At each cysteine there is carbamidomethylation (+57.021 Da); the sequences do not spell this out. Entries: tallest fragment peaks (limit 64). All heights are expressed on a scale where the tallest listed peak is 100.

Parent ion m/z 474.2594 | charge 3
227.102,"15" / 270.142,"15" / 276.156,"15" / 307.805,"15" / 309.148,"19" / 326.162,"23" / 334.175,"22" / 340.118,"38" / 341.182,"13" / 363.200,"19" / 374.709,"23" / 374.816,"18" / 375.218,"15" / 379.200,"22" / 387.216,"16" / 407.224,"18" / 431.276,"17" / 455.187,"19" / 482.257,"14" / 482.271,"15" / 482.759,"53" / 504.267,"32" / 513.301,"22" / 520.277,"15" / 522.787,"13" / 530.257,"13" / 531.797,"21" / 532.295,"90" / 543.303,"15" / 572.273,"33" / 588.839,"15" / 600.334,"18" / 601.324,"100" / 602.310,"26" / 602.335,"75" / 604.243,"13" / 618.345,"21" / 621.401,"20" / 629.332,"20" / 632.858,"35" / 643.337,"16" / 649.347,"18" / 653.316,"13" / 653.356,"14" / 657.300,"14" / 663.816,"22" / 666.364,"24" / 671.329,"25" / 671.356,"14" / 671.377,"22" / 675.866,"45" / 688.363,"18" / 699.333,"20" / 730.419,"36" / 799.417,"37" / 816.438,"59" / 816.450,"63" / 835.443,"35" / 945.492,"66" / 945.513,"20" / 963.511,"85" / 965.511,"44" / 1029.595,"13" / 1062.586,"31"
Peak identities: y2+ +EK (276.16) | y4+ +EV (504.27) | y5+ +P (601.32) | y7+ +SK (816.45) | y8+ +F (963.51) | y8++ (482.26) | y9+ +V (1062.59) | y9++ (531.80) | y7-NH3+ (799.42) | y8-H2O+ (945.51) | y9-H2O++ (522.79) | y12-H2O++ (666.36) | b4-H2O+ (341.18) | b12-NH3++ (629.33) | internal VFS (334.18)
ID: ASSIVFSKPEVEK 0.99
Chemical formula: C64H105N15O21 | Bond coverage: 6 of 12 | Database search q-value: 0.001 | Organism: Caulobacter vibrioides | Order taken from the database: A1-I4, S7-K8, E10-V11, E12-K13

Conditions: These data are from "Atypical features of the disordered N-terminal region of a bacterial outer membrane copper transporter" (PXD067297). The sample was obtained from Caulobacter vibrioides NA1000. Recorded for this sample: strain: NA1000; medium: PYE. Cleavage enzyme: trypsin. The experiment used timsTOF Pro as its mass spectrometer.